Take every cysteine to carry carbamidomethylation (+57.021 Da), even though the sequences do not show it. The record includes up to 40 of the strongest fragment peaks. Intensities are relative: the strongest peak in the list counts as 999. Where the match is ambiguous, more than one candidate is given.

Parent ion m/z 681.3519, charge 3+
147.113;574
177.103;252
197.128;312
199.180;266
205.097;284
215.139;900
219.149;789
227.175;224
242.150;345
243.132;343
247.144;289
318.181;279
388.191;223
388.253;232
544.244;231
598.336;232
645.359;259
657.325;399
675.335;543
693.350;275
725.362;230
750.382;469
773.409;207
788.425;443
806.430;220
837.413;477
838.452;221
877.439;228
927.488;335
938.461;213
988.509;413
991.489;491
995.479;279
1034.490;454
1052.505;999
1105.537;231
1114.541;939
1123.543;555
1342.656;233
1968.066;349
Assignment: ELYSSILLAGGTSSM(+15.99)QQLK
Estimated probability: 99%
Precursor error: -3.1 ppm; Explained intensity: 57%; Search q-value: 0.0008; Residues whose order the peaks leave open: E1-L2, Y3-I6, S14-Q16, Q17-L18
Identified fragments: y1 (147.113); internal-IL-CO (199.180); a2 (215.139); internal-IL (227.175); internal-QL (242.150); b2 (243.132); b3-H2O (388.191); y3 (388.253); b6-H2O (675.335); b6 (693.350); y6 (750.382); b7-H2O (788.425); b7 (806.430); y7 (837.413); y8 (938.461); y10-CH4SO (988.509); y9 (995.479); y10-H2O (1034.490); y10 (1052.505); y11-H2O (1105.537); y11 (1123.543)

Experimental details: Organism of origin: Arabidopsis thaliana. Roots labeled with 150 µM biotin for 1 h; streptavidin bead enrichment of biotinylated proteins, SDS-PAGE in-gel trypsin digest, C18 StageTip cleanup; nanoLC-MS/MS on Q Exactive HF, DDA top10 HCD. Conditions of this sample: strain: Col-0; material: root; treatment: biotin 150 µM, 1 h; extract: streptavidin pull-down of biotinylated proteins. Protein cleavage by trypsin. Spectra from Q Exactive HF. These are deconvoluted peaks, so an ion of higher charge, the precursor included, can appear at its 1+ m/z.